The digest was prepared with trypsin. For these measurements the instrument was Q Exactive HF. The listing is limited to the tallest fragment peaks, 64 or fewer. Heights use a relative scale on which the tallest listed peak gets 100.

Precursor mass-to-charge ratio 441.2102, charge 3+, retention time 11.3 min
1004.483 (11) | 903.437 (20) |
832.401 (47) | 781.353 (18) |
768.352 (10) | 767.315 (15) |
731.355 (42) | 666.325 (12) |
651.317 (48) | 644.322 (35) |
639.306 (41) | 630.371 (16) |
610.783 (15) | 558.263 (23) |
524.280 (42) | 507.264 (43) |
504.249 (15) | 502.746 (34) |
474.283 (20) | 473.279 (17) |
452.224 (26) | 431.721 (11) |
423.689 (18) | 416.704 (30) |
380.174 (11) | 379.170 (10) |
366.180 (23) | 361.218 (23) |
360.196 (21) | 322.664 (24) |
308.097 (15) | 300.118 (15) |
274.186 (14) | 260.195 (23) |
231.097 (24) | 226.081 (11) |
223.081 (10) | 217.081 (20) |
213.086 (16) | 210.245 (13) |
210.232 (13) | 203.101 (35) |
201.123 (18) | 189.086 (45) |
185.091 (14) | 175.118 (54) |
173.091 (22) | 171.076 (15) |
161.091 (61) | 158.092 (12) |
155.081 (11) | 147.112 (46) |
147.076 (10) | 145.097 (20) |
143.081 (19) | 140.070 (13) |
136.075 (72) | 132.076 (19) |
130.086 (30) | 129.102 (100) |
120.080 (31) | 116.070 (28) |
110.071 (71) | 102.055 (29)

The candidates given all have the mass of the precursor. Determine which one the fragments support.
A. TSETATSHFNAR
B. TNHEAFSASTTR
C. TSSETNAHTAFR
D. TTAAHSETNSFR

A
Count the b and y ions that match: 15 for A, 2 for B, 3 for C and 3 for D.

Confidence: 0.99
Fragment annotation: immonium E (102.055), immonium H (110.071), immonium F (120.080), int(TA-28) (145.097), int(TA-18) (155.081), y1-17 (158.092), a2 (161.091), b2-18 (171.076), int(TA) (173.091), y1 (175.118), b2 (189.086), int(ET-28) (203.101), int(ET-18) (213.086), int(SE) (217.081), int(ET) (231.097), b3-18 (300.118), y5^2 (322.664), y3 (360.196), y6^2 (366.180), y7^2 (416.704), y8^2 (452.224), y9^2 (502.746), y4 (507.264), y10-18^2 (558.263), y11^2 (610.783), y5 (644.322), y6 (731.355), y7 (832.401), y8 (903.437), y9 (1004.483)